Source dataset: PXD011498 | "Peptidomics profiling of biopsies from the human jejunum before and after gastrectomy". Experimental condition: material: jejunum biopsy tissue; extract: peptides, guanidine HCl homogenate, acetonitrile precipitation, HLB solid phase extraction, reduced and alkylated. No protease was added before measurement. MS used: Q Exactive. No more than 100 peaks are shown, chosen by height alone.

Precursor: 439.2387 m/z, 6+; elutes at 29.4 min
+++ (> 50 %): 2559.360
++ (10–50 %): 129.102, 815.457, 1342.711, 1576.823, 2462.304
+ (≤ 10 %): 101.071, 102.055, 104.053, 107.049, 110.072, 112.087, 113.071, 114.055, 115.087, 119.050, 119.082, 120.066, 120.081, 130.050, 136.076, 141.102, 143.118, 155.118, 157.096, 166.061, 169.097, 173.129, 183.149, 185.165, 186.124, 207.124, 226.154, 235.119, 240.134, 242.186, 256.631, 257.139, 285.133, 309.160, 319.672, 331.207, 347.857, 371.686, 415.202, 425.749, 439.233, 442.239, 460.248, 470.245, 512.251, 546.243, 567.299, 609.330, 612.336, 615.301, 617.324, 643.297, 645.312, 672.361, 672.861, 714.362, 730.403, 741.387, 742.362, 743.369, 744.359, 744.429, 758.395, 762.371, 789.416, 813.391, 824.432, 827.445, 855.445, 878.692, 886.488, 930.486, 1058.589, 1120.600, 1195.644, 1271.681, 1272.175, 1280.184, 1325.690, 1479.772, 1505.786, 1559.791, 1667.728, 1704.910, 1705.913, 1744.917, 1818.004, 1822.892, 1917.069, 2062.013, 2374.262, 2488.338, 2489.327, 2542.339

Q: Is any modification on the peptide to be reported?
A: None to report.

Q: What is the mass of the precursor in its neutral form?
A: 2629.389 Da, found by subtracting 1.00728 from the m/z and multiplying the difference by 6.

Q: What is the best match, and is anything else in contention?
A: APSRNGMVLKPHFHKDWQRRVA 0.99

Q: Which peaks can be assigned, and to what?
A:
* 101.07 = Imm-Q
* 104.05 = Imm-M
* 110.07 = Imm-H
* 112.09 = Imm-R-NH3
* 120.08 = Imm-F
* 141.10 = a2
* 169.10 = b2
* 207.12 = int PH-CO
* 226.15 = int KP
* 235.12 = int PH
* 242.19 = int LK
* 257.14 = int HF-CO
* 285.13 = int HF
* 415.20 = int SRNG
* 643.30 = int PSRNGM
* 762.37 = int PHFHKD
* 815.46 = y6
* 930.49 = y7
* 1058.59 = y8
* 1195.64 = y9
* 1280.18 = y21²⁺
* 1325.69 = y10-NH3
* 1342.71 = y10
* 1479.77 = y11
* 1559.79 = y12-NH3
* 1576.82 = y12
* 1704.91 = y13
* 1705.91 = y13 isotope
* 1818.00 = y14
* 1917.07 = y15
* 2462.30 = y20
* 2542.34 = y21-NH3
* 2559.36 = y21

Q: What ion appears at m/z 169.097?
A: At m/z 169.097: b2, corresponding to the first 2 residues (AP), charge 1+.

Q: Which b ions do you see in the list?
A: b2.

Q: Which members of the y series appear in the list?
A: y6, y7, y8, y9, y10, y11, y12, y13, y14, y15, y20 and y21.

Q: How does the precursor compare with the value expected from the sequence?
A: Since the calculated m/z is 439.2394, the error works out to -1.5 ppm.